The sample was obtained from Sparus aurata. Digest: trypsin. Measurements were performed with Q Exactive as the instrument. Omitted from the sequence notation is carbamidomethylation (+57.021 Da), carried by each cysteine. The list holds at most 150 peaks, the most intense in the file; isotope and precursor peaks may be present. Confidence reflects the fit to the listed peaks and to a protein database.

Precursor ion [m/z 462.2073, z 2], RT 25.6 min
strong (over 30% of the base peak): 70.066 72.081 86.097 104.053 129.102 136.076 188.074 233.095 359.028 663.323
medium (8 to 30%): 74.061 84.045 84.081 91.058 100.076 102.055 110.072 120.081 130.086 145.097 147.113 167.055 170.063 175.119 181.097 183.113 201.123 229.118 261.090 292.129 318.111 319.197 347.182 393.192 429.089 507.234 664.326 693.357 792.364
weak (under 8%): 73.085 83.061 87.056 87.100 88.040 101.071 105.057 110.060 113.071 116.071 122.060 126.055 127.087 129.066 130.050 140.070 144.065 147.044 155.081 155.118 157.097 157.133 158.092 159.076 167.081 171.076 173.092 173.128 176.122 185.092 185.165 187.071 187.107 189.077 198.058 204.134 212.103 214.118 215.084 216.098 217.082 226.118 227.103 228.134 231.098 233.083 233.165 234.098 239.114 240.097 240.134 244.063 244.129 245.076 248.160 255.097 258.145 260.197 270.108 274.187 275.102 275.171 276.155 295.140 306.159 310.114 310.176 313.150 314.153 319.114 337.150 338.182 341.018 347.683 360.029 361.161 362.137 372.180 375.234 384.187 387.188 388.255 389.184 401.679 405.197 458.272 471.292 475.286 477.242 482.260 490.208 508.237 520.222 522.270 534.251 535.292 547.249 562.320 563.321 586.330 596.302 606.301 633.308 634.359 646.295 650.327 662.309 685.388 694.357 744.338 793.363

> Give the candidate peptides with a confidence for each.
  MEGVNSMR (very high)

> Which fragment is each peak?
immonium M (104.053); immonium V (72.081); a2 (233.095); y6 (663.323); b2 (261.090); y4 (507.234); y1 (175.119); immonium E (102.055); y6 isotope (664.326); immonium E-H2O (84.045); y7 (792.364); b3 (318.111); y3 (393.192); y4-NH3 (490.208); immonium N (87.056); y7 isotope (793.363); y4 isotope (508.237); y1-NH3 (158.092); immonium M isotope (105.057); y5 (606.301); y2 (306.159); y5-NH3++ (295.140); immonium V isotope (73.085); a2 isotope (234.098); y6-NH3 (646.295); b3 isotope (319.114); y1 isotope (176.122)